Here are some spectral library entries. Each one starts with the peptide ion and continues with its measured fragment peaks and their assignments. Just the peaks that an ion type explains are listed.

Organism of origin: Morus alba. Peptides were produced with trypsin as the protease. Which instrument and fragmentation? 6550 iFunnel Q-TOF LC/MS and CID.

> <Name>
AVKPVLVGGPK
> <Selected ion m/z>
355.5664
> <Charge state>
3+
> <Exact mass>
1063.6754
70.063:9.2 "immonium P"
72.080:100.0 "immonium V"
84.079:4.5 "immonium K-NH3"
86.095:49.5 "immonium L/I"
129.100:12.0 "y(1)-H2O"
143.117:14.4 "a(2)"
171.110:4.0 "b(2)"
213.159:1.6 "internal-VL"
226.153:2.5 "y(2)-H2O"
229.140:18.5 "y(5)++"
244.166:7.2 "y(2)"
285.684:3.4 "y(6)++"
301.186:7.3 "y(3)"
304.710:15.4 "b(6)++"
311.169:2.6 "internal-VGGP"
325.223:3.2 "internal-VKP"
358.208:77.3 "y(4)"
382.759:1.9 "b(8)++"
438.303:9.5 "internal-KPVL"
447.791:35.6 "y(9)++"
457.274:42.7 "y(5)"
466.304:1.6 "internal-PVLVG"
467.331:1.8 "a(5)"
495.329:24.9 "b(5)"
570.357:6.6 "y(6)"
608.415:37.5 "b(6)"
766.472:2.4 "y(8)"
END
P(correct): 99%